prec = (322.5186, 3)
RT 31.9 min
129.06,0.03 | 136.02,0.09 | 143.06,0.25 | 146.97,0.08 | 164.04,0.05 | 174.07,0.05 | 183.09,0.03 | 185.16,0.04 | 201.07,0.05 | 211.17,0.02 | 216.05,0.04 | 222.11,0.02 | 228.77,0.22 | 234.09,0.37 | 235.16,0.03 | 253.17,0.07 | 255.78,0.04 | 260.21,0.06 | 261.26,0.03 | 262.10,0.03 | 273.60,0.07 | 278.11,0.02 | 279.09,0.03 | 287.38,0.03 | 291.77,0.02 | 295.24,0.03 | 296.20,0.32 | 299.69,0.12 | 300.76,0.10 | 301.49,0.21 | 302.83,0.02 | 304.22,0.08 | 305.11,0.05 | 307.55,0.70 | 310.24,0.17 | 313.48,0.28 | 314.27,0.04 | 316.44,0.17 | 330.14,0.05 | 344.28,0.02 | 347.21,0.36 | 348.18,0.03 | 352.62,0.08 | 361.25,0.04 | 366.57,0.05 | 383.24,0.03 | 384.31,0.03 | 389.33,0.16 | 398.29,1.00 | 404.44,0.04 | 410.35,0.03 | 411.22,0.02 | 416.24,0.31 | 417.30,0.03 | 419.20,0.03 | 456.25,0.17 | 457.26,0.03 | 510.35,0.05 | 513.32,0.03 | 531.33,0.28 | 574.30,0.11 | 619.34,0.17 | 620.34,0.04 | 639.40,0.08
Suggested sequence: [Carbamidomethyl]-IREYISK
Certainty: probable
Modified residues: carbamidomethylation on the N-terminus | Theoretical neutral mass: 964.5342 Da | Error: -0.2 ppm | Bond coverage: 5 of 6 | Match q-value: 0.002 | Source protein: Small ribosomal subunit protein uS3 (rpsC, P21465) | Location: 38-44 | Organism: Bacillus subtilis | Precursor neutral mass: 964.534 Da | Stretches of unproven order: S6-K7
Fragment annotation:
- y1-H2O, 129.06
- imm(Y), 136.02
- a1, 143.06
- b3 2+, 228.77
- y2, 234.09
- b4 2+ or b2-NH3, 310.24
- y3, 347.21
- y6-H2O 2+, 389.33
- y6 2+, 398.29
- b3, 456.25
- b3 isotope, 457.26
- y4, 510.35
- b4, 619.34
- b4 isotope, 620.34
- y5, 639.40

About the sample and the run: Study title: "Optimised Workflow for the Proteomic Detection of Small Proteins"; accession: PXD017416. The sample analysed here came from Bacillus subtilis subsp. subtilis str. 168. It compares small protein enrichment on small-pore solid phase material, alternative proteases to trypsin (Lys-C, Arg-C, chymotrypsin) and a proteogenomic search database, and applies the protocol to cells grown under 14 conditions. Sample conditions: strain: 168 trp+; material: cells; extract: Lys-C digest; method: LTQ Orbitrap Elite, CID. Peptides were generated by digestion with trypsin. Which fragmentation method? CID. Fragment tolerance: 0.5 m/z.